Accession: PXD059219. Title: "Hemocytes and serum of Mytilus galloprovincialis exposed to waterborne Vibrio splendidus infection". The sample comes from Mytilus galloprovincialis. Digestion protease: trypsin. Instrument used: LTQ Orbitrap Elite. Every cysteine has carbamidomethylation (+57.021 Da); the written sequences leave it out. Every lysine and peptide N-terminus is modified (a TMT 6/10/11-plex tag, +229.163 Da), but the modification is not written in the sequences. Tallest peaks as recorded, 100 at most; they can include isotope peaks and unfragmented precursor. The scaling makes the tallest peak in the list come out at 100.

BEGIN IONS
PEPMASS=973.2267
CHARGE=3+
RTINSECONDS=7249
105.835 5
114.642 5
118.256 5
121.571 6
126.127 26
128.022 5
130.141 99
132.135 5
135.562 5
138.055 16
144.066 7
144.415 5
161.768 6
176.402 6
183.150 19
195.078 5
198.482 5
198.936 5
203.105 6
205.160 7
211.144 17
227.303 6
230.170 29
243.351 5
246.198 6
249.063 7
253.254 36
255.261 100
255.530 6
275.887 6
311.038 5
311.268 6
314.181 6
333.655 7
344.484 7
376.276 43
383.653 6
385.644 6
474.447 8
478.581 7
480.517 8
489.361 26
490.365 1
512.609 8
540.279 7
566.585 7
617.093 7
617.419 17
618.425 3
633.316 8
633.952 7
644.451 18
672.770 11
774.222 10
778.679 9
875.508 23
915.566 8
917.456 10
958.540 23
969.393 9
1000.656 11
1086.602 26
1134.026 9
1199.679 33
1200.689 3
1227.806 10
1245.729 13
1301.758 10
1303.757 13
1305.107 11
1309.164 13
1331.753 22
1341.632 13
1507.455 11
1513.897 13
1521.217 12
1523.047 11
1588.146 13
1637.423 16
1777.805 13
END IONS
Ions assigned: {"376.28": "y1 +K", "489.36": "y2 +I", "617.42": "y3 +Q", "875.51": "y5 +EE", "644.45": "b2 +GK", "915.57": "b5 +PSS", "1331.75": "b9", "1086.60": "b16 2+", "958.54": "y6-CH4SO", "1199.68": "y8-CH4SO", "1303.76": "a9", "230.17": "whole tag", "126.13": "tag reporter", "130.14": "tag reporter", "490.37": "y2 iso1", "618.43": "y3 iso1", "1200.69": "y8-CH4SO iso1"}
ID: GKPSSIESSPIILQM(+15.99)EEQIK
Est. probability: 0.80
Alternative assignments: GKPSSIESSP(+15.99)IILQMEEQIK (prob. 0.10)
Localization is not certain.
From protein: Superoxide dismutase, Cu-Zn family (MGAL_10B006249, A0A8B6H5V4); Protein positions: 37-56; Precursor neutral mass: 2916.658 Da